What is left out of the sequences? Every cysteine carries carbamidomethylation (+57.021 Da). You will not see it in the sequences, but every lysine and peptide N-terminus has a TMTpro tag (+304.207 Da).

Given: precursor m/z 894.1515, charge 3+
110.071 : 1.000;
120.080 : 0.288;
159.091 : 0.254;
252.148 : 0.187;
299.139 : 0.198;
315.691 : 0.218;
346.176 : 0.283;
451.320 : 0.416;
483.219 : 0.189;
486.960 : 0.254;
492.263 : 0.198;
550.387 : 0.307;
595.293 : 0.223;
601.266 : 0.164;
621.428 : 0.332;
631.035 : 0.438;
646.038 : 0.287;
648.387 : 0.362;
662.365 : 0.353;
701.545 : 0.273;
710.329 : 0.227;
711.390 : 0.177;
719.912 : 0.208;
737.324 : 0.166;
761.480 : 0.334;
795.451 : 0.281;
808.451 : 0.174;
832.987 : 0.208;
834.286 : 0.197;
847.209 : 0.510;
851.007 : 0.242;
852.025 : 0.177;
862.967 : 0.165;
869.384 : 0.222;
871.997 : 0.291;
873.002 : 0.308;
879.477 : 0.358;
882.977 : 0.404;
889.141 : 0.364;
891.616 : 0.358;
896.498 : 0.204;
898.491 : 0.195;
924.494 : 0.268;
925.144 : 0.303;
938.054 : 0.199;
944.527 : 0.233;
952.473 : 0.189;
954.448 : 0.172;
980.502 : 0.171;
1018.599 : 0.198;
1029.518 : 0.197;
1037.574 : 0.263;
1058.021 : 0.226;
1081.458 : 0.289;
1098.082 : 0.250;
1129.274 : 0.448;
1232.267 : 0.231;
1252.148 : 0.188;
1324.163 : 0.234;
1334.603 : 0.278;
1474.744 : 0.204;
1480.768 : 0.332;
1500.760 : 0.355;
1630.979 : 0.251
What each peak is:
m/z 451.320: y1
m/z 550.387: y2
m/z 621.428: y3
m/z 648.387: b3
m/z 795.451: b4
m/z 924.494: b5
m/z 1037.574: b6
m/z 952.473: b13^2+
m/z 896.498: a5
m/z 110.071: imm(H)
m/z 120.080: imm(F)
Candidate peptides:
#1 ETIFELEDEVEQHRAVK (prob. 0.99)
Elemental formula: C106[13C]14H192N26[15N]4O38; Monoisotopic mass: 2679.4365 Da; Matched intensity: 22%; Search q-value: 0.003; Protein: Cytospin-A (SPECC1L, Q69YQ0); Protein's organism: Homo sapiens; Observed mass: 2679.433 Da; Order taken from the database: E1-I3, E7-H13

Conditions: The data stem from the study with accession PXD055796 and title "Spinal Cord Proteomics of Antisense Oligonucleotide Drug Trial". The sample under study is from Homo sapiens. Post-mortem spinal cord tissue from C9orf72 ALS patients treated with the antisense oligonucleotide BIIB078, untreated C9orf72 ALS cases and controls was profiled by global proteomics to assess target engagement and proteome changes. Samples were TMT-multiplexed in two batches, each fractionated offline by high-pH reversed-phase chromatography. Protease for the digest: trypsin. Instrument: Orbitrap Astral; fragmentation: HCD.